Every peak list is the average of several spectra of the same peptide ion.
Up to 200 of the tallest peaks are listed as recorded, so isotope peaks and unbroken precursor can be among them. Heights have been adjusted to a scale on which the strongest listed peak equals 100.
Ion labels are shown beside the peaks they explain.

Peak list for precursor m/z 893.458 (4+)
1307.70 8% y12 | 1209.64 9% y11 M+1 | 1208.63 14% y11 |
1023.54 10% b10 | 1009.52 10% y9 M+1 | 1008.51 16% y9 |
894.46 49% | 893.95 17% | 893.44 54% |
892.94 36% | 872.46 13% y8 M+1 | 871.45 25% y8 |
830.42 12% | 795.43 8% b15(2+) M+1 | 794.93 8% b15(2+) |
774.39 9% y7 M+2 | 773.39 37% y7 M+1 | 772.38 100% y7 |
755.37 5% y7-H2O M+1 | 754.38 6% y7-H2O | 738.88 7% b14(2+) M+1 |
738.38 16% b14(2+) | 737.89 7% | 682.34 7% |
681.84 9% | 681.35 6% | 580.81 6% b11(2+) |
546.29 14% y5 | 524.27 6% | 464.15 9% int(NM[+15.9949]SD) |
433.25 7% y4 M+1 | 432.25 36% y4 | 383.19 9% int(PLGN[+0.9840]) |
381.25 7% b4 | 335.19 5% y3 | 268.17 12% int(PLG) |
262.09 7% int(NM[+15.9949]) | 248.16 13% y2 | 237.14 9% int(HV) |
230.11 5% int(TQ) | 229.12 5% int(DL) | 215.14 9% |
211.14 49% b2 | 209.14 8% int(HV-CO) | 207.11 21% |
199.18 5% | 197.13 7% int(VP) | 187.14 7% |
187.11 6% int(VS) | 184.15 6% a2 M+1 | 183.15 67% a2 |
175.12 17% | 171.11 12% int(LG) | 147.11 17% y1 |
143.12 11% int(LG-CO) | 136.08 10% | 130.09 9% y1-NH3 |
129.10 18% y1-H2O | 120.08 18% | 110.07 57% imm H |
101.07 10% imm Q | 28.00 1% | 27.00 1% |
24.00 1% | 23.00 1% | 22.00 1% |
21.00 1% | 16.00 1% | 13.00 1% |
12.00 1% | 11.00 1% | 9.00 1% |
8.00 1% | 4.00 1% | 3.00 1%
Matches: {"LPLGN[+0.9840]ATQVQHLSDLLNM[+15.9949]SDVVSLHVPENPSTK": 0.90, "LPLGNATQVQHLSDLLN[+0.9840]M[+15.9949]SDVVSLHVPENPSTK": 0.05}
Mods: deamidation on N5 and oxidation on M18 | Chemical formula: C154H252N42O53S | Theoretical neutral mass: 3569.8036 Da | Matched intensity: 71% | Source protein: D-3-phosphoglycerate dehydrogenase (serA, P0A9T0) | Protein positions: 186-218 | Order not fixed by the main ion series: L1-P2, L3-G4, N5-Q10, L12-D14, L16-V21, S23-L24, P27-E28

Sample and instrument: The sample was obtained from Escherichia coli. Frag. method: HCD.